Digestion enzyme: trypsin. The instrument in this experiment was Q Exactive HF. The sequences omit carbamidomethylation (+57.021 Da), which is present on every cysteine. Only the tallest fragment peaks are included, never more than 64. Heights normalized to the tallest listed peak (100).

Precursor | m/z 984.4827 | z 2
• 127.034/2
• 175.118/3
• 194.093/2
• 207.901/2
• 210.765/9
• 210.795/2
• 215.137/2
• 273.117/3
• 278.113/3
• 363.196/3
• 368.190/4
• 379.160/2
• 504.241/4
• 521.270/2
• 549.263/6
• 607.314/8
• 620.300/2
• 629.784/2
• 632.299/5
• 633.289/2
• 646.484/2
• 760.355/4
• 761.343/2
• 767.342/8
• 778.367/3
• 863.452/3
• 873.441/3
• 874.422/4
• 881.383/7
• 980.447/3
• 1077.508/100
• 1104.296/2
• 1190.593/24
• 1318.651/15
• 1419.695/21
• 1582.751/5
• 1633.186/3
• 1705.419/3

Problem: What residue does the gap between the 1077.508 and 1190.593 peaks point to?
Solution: The spacing comes out at 113.085. That corresponds to leucine or isoleucine (L/I), residue mass 113.084.

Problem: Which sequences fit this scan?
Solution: LGTNYTQLPVNCPFSTR [99%]

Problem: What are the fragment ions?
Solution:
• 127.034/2 [unknown]
• 175.118/3 [y1]
• 194.093/2 [unknown]
• 207.901/2 [unknown]
• 210.765/9 [unknown]
• 210.795/2 [unknown]
• 215.137/2 [unknown]
• 273.117/3 [GTN internal]
• 278.113/3 [NY internal]
• 363.196/3 [y3]
• 368.190/4 [b4-H2O]
• 379.160/2 [TNY internal]
• 504.241/4 [unknown]
• 521.270/2 [a5]
• 549.263/6 [b5]
• 607.314/8 [y5]
• 620.300/2 [unknown]
• 629.784/2 [unknown]
• 632.299/5 [b6-H2O]
• 633.289/2 [b6-NH3]
• 646.484/2 [unknown]
• 760.355/4 [b7-H2O]
• 761.343/2 [b7-NH3]
• 767.342/8 [y6]
• 778.367/3 [b7]
• 863.452/3 [unknown]
• 873.441/3 [b8-H2O]
• 874.422/4 [b8-NH3]
• 881.383/7 [y7]
• 980.447/3 [y8]
• 1077.508/100 [y9]
• 1104.296/2 [unknown]
• 1190.593/24 [y10]
• 1318.651/15 [y11]
• 1419.695/21 [y12]
• 1582.751/5 [y13]
• 1633.186/3 [unknown]
• 1705.419/3 [unknown]

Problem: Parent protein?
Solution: Catalase (LOC116300772, A0A6P8IFP3, Actinia tenebrosa), residues 363 to 379.

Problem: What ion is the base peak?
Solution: For m/z 1077.508, the assignment is y9: the last 9 residues (PVNCPFSTR), charge 1+.